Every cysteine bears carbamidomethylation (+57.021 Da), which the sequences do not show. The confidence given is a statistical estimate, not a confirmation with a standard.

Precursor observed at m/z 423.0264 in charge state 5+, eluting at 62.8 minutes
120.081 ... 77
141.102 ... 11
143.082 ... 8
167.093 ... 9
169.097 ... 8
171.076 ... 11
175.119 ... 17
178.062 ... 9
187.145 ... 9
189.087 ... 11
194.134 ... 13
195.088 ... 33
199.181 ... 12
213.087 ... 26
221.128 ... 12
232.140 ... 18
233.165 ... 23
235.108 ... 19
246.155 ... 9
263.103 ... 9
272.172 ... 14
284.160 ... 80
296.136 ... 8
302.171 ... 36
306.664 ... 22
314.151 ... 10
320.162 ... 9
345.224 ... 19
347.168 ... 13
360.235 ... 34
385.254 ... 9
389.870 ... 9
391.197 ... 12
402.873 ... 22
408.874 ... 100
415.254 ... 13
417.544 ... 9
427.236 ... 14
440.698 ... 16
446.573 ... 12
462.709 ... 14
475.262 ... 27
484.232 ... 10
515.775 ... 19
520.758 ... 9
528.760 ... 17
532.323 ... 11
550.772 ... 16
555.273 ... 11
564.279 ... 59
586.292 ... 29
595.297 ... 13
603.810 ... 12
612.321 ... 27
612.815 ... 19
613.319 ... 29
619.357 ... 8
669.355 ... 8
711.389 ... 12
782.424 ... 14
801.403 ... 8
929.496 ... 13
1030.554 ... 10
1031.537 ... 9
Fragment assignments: 360.235 [y3 +GRK] | 475.262 [y4 +D] | 612.321 [y5 +H] | 306.664 [y5 2+] | 711.389 [y6 +V] | 782.424 [y7 +A] | 929.496 [y8 +F] | 515.775 [y9 2+ +T] | 389.870 [y10 3+ +H] | 612.815 [y11 2+ +G] | 669.355 [y12 2+ +I] | 446.573 [y12 3+] | 189.087 [b2 +ST] | 302.171 [b3 +I] | 415.254 [b4 +I] | 595.297 [y5-NH3] | 603.810 [y11-H2O 2+] | 171.076 [b2-H2O] | 284.160 [b3-H2O] | 167.093 [internal-GH-CO] | 195.088 [internal-GH] | 213.087 [internal-PD] | 235.108 [internal-DF-CO] | 263.103 [internal-DF] | 296.136 [internal-GHT] | 320.162 [internal-TFA] | 120.081 [imm(F)]
Rank 1: STIIPDFIGHTFAVHDGRK
P(correct): 99%
Mods: none; Calculated mass: 2110.0960 Da; Error: -0.2 ppm; Matched intensity: 48%; Bond coverage: 13 of 18; Protein's organism: Mycobacterium tuberculosis; Neutral mass: 2110.096 Da; Order taken from the database: S1-T2, P5-F7, G17-K19

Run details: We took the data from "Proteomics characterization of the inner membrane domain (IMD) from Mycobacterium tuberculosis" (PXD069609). organism=Mycobacterium tuberculosis TBR27. The sample: material: inner membrane domain fraction; medium: Middlebrook 7H9 with OADC. The protein sample was treated with trypsin for digestion. Data acquired on Q Exactive.